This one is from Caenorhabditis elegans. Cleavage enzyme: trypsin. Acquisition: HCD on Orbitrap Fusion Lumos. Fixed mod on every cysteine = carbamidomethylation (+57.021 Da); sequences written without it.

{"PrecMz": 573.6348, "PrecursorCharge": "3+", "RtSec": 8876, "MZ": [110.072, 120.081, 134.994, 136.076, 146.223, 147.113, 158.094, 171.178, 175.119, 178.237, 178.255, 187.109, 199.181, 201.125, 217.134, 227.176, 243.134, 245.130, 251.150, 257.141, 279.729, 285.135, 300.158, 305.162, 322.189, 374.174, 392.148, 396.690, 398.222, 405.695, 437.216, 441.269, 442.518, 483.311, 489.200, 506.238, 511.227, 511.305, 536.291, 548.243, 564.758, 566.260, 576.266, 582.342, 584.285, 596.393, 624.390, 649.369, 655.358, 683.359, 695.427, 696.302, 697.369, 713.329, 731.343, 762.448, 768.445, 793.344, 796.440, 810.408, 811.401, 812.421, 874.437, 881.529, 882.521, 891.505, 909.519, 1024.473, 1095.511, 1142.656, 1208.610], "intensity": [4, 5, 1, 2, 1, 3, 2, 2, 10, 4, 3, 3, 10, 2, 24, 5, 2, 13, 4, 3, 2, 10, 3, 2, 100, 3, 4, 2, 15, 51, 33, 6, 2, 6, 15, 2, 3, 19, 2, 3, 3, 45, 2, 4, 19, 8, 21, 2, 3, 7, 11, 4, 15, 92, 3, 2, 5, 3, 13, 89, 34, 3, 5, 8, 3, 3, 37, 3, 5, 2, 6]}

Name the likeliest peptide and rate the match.
  ILFHLADVPFEDFR	confident, 99%

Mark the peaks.
immonium H 110.07; immonium F 120.08; y1-NH3 158.09; y1 175.12; a2 199.18; internal-PF-CO 217.13; b2 227.18; internal-PF 245.13; internal-HL 251.15; internal-FH-CO 257.14; internal-FH 285.14; internal-LAD 300.16; y2-NH3 305.16; y2 322.19; internal-PFE 374.17; internal-FED 392.15; y6-H2O^2 396.69; internal-LFH 398.22; y6^2 405.70; y3 437.22; a4 483.31; internal-PFED 489.20; b4 511.31; y4-H2O 548.24; y4 566.26; a5 596.39; b5 624.39; b6 695.43; y5-NH3 696.30; y5 713.33; a8 881.53; b8-H2O 891.51; b8 909.52; y8 1024.47; y9 1095.51; y10 1208.61

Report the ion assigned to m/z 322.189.
The m/z 322.189 peak is y2, meaning the last 2 residues (FR), charge 1+.